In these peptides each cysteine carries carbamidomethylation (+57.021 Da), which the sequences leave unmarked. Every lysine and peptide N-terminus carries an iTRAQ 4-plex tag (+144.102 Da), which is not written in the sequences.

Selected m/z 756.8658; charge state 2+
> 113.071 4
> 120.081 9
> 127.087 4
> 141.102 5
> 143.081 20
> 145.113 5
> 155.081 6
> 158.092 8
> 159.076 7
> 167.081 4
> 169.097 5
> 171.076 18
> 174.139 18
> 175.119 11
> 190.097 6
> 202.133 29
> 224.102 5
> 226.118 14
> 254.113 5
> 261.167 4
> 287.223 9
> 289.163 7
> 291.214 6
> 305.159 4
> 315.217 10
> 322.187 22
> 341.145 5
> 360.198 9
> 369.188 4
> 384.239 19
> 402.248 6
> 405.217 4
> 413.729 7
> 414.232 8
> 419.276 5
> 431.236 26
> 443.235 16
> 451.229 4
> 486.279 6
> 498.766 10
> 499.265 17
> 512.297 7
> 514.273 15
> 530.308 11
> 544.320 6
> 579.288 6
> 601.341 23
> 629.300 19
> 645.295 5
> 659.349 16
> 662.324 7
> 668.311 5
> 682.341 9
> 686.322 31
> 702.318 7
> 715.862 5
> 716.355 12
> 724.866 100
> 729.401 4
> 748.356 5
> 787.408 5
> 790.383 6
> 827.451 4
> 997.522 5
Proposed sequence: GISQEQM(ox)QEFR (confidence 0.99)
Molecular formula: C60[13C]3H101N18[15N]O22S
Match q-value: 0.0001
From protein: Alpha-actinin-4 (ACTN4, O43707)
Residues the ladder does not order: none
Peak annotations: {"120.081": "immonium F", "158.092": "y1-NH3", "174.139": "a1", "175.119": "y1", "202.133": "b1", "287.223": "a2", "305.159": "y2-NH3", "315.217": "b2", "322.187": "y2", "384.239": "b3-H2O", "402.248": "b3", "451.229": "y3", "512.297": "b4-H2O", "530.308": "b4", "579.288": "y4", "659.349": "b5", "662.324": "y5-CH4SO", "724.866": "p-CH4SO²⁺", "748.356": "p-NH3²⁺", "787.408": "b6", "790.383": "y6-CH4SO"}

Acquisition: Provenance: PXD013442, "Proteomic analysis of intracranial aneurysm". Biological source: Homo sapiens. Conditions of this sample: material: brain vessel tissue; groups in itraq mix: control and three intracranial aneurysm subgroups (pooled). Enzyme used for proteolysis: trypsin. Fragmentation was carried out by HCD, with LTQ Orbitrap as the instrument.